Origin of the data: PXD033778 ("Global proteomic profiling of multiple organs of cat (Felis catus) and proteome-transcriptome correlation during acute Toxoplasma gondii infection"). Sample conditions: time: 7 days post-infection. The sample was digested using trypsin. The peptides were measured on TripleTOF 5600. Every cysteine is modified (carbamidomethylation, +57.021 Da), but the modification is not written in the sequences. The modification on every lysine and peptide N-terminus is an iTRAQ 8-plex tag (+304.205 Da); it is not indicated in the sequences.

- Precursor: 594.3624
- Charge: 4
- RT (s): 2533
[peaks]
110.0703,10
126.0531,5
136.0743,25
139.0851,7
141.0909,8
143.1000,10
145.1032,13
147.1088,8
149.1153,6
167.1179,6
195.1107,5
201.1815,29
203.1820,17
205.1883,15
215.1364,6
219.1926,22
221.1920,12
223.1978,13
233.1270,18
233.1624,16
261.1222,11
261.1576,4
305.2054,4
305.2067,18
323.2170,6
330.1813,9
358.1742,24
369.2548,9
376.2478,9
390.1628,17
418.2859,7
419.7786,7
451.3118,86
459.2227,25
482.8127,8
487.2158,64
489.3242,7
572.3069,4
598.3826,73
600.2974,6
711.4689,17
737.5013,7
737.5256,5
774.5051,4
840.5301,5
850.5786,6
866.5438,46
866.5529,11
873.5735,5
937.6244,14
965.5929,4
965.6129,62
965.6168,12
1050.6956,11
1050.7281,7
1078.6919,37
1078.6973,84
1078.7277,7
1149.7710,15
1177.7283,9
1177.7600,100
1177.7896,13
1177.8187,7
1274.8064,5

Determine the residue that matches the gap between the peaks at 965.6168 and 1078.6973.
Peak-to-peak difference 113.0805; matches leucine or isoleucine (L/I), residue mass 113.0841.

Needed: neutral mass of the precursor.
The calculation (m/z − 1.00728) × 4 returns 2373.420 Da.

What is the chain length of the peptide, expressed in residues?
It has 12 residues.

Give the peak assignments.
y(1) 451.31, b(4) 1078.70, y(2) 598.38, int. PPYE 487.22, Y immonium 136.07, int. PPY 358.17, int. PYE 390.16, y(3) 711.47, a(5) 1149.77, a(3) 937.62, b(5) 1177.79, b(3) 965.62, b(2) 866.55, b(1) 2+ 369.25, b(1) 737.50, int. PPYEL 600.30, b(6) 1274.81

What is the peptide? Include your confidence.
KEVLVPPYELFK [near certain]